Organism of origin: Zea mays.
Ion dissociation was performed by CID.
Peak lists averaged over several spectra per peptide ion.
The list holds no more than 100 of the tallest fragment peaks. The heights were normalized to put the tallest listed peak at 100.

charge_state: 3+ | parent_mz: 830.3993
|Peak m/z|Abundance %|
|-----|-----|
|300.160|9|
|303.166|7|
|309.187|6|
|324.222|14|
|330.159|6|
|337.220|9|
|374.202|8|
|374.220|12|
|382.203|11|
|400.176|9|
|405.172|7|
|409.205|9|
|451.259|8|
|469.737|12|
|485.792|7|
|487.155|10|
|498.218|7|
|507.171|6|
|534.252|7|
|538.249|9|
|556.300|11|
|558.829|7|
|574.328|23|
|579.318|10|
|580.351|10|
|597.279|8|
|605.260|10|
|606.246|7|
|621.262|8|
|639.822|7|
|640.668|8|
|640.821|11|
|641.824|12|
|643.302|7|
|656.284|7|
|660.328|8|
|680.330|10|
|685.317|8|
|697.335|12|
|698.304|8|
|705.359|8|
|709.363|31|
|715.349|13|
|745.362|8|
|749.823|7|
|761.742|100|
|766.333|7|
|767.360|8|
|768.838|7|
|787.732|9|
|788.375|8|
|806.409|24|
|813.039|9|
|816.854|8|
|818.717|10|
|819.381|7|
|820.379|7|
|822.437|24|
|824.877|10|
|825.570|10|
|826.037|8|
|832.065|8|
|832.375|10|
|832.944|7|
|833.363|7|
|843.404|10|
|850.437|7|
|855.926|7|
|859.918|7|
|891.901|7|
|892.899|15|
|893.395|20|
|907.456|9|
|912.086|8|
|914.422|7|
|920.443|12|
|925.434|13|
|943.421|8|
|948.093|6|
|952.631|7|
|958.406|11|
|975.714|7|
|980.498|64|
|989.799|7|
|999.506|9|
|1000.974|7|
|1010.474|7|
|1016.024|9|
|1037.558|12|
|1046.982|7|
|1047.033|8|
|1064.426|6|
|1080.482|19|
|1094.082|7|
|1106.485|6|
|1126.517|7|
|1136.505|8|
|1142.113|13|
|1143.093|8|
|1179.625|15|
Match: PGINPVMIDELTEC(cam)NTMLSAQR (almost certain, 99%)
Bonds covered: 12 of 21
Matched peaks: y2 303.166 | y3 374.220 | y5 574.328 | y6 705.359 | y7 806.409 | y8 920.443 | y9 1080.482 | y10++ 605.260 | b4 382.203 | b7 709.363 | b8 822.437 | b11 1179.625 | y5-H2O 556.300 | y7-H2O 788.375